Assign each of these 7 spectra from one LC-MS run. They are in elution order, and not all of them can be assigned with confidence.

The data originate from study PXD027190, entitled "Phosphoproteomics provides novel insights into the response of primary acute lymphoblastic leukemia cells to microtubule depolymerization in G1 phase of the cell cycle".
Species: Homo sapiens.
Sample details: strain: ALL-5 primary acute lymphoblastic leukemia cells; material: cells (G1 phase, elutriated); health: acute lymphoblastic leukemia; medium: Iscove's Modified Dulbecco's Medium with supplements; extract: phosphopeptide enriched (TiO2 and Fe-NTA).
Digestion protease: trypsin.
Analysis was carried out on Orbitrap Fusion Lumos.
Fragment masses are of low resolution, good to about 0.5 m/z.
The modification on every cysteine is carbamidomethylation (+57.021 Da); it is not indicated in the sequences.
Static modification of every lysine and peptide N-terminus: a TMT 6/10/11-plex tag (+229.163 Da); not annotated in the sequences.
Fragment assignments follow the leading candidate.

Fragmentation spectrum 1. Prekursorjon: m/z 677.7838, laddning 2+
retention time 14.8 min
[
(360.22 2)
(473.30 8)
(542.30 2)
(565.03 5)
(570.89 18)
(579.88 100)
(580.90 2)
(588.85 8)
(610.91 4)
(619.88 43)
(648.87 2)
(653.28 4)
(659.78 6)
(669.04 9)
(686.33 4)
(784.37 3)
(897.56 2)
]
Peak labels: [(360.22, "y3"), (473.30, "y4 or b3-H3PO4"), (542.30, "y5-H3PO4"), (669.04, "precursor-H2O^2"), (686.33, "y7-H3PO4"), (897.56, "b7-H3PO4")]
Peptide call: S[Phospho]SSSGS[Phospho]LNAR (0.20); or SSS[Phospho]SGS[Phospho]LNAR (0.15); or SS[Phospho]SSGS[Phospho]LNAR (0.15); or S[Phospho]SSS[Phospho]GSLNAR (0.10); or none of these (0.40)

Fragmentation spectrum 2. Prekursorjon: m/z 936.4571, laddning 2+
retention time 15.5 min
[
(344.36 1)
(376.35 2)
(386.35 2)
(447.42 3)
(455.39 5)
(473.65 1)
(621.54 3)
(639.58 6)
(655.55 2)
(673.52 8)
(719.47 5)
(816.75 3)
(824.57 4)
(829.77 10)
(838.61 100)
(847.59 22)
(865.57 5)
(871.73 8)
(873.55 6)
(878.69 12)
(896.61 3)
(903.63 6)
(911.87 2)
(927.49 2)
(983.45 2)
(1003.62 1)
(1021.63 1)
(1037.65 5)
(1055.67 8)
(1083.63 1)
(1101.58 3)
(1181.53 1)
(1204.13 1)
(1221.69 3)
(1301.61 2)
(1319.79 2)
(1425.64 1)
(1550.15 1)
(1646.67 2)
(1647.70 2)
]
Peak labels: [(376.35, "y1"), (386.35, "b1"), (447.42, "y2"), (455.39, "b2-H3PO4"), (655.55, "y4-H2O"), (673.52, "y4"), (719.47, "b4-H3PO4"), (871.73, "y6"), (896.61, "b5-H2O"), (903.63, "b6-H3PO4"), (927.49, "precursor-H2O^2"), (983.45, "b6-H2O"), (1037.65, "y8-H2O"), (1055.67, "y8"), (1101.58, "b8-H3PO4"), (1221.69, "y10-H3PO4"), (1319.79, "y10"), (1425.64, "b10")]
Peptide call: RS[Phospho]PS[Phospho]PSPTPEAK (0.75); or RS[Phospho]PSPS[Phospho]PTPEAK (0.20)

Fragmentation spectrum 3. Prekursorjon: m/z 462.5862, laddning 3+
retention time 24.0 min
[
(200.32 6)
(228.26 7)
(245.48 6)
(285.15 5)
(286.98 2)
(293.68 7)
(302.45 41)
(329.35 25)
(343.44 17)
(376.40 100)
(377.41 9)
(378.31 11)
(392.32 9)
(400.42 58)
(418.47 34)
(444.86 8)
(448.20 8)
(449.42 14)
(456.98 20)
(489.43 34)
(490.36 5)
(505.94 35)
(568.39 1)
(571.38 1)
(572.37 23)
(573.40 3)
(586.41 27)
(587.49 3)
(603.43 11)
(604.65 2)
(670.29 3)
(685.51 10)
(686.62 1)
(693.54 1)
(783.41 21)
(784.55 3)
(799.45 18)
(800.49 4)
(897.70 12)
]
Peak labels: [(245.48, "y2^2"), (302.45, "y3^2"), (343.44, "b1 or b5-H3PO4^2"), (376.40, "y1"), (377.41, "y1 iso1"), (392.32, "b5^2"), (400.42, "b2"), (444.86, "y6-H3PO4^2"), (449.42, "b6^2"), (489.43, "y2"), (490.36, "y2 iso1"), (505.94, "b7^2"), (586.41, "y3-NH3"), (587.49, "y3-NH3 iso1"), (603.43, "y3"), (685.51, "b5-H3PO4"), (686.62, "b5-H3PO4 iso1"), (783.41, "b5"), (784.55, "b5 iso1"), (799.45, "b6-H3PO4"), (800.49, "b6-H3PO4 iso1")]
Peptide call: IGS[Phospho]TDNIK (0.70); or IGST[Phospho]DNIK (0.15); or S[Phospho]ASDINLK (0.05)

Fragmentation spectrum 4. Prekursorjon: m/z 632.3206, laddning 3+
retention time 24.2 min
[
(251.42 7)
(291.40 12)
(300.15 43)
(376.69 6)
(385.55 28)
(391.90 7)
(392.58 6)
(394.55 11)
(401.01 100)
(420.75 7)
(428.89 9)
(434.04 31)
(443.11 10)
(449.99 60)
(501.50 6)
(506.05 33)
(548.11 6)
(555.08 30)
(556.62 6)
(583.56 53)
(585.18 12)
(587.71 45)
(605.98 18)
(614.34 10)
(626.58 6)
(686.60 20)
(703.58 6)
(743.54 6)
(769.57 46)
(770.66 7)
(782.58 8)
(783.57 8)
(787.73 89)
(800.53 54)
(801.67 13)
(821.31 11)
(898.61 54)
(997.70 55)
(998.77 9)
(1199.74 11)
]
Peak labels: [(251.42, "y4-H3PO4^2"), (394.55, "b5^2"), (401.01, "y7-H3PO4^2"), (449.99, "y7^2"), (501.50, "y4-H3PO4"), (506.05, "y9-H3PO4^2 or y8^2"), (548.11, "b8^2"), (555.08, "y9^2"), (556.62, "y10-H3PO4^2"), (587.71, "b3"), (626.58, "precursor-H2O^3"), (686.60, "b4"), (703.58, "y6-H3PO4"), (769.57, "b5-H2O"), (770.66, "b5-H2O iso1"), (787.73, "b5"), (898.61, "y7"), (997.70, "b7"), (998.77, "b7 iso1")]
Peptide call: IEDVTPIPSDS[Phospho]TRR (0.65); or IEDVTPIPSDST[Phospho]RR (0.25); or IEDVTPIPS[Phospho]DSTRR (0.05)

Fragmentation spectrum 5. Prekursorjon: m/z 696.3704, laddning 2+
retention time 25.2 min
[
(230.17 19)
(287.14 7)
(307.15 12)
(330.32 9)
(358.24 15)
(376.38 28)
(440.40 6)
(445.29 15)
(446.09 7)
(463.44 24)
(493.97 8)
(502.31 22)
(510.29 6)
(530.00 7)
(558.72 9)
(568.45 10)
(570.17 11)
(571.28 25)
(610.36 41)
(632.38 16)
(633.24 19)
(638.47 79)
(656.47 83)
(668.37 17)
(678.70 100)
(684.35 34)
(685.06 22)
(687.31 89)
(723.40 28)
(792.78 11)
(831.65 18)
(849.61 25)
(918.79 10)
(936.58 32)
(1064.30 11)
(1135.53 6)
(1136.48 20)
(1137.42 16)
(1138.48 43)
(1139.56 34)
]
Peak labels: [(287.14, "b1"), (330.32, "a2"), (358.24, "b2"), (376.38, "y1"), (445.29, "b3"), (463.44, "y2"), (502.31, "b4"), (571.28, "b5-H3PO4"), (610.36, "y3"), (684.35, "b6-H3PO4"), (687.31, "precursor-H2O^2"), (723.40, "y4"), (849.61, "y6-H3PO4"), (936.58, "y7-H3PO4")]
Peptide call: GASGS[Phospho]IFSK (0.99)

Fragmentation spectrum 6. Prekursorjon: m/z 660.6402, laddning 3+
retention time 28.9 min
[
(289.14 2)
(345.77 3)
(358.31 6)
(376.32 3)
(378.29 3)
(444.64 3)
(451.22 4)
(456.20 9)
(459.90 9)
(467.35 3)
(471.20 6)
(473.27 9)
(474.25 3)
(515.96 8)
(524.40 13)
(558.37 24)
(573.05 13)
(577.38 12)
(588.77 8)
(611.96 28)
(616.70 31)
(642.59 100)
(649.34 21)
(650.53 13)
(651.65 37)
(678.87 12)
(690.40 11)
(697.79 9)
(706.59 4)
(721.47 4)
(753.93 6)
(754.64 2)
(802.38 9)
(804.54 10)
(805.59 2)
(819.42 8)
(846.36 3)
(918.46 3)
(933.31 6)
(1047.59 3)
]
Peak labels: [(289.14, "y2"), (358.31, "y3-H3PO4"), (456.20, "y3"), (459.90, "b6^2"), (467.35, "y7^2"), (471.20, "y4-H3PO4"), (524.40, "b7^2"), (558.37, "y5-H3PO4"), (577.38, "b3"), (588.77, "y9^2"), (690.40, "b4"), (706.59, "b10^2"), (721.47, "y6-H3PO4"), (753.93, "b11-H2O^2"), (802.38, "y6-NH3 or y13-H2O^2"), (804.54, "b5"), (805.59, "b5 iso1"), (819.42, "y6"), (846.36, "b12^2"), (918.46, "b6"), (933.31, "y7"), (1047.59, "b7")]
Peptide call: EFALNNENYSLS[Phospho]NR (0.70); or EFALNNENYS[Phospho]LSNR (0.30)

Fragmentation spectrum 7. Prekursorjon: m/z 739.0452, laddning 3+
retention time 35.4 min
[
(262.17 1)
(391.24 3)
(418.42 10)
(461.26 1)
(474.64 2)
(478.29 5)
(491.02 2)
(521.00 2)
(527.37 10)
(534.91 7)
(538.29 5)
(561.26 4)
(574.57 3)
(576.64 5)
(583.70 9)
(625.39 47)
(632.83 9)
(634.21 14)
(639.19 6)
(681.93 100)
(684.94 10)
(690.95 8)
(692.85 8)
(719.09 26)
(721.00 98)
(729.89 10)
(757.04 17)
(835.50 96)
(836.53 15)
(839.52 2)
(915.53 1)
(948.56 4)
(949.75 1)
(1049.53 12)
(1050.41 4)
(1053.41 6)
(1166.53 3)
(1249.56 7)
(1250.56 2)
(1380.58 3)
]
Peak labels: [(262.17, "y2"), (391.24, "y3"), (418.42, "y7^2"), (474.64, "y8^2"), (478.29, "b7-H3PO4^2"), (527.37, "b7^2"), (534.91, "b8-H3PO4^2"), (538.29, "y4"), (583.70, "b8^2"), (625.39, "b9-H2O^2 or b4-H2O"), (634.21, "b9^2"), (639.19, "y5"), (681.93, "b10-H2O^2"), (835.50, "y7"), (836.53, "y7 iso1"), (839.52, "b13^2"), (948.56, "y8"), (949.75, "y8 iso1"), (1049.53, "y9"), (1050.41, "y9 iso1"), (1053.41, "b7"), (1166.53, "b8"), (1249.56, "b9-H2O"), (1380.58, "b10")]
Peptide call: LATQS[Phospho]NEITIPVTFESR (0.70); or LAT[Phospho]QSNEITIPVTFESR (0.25)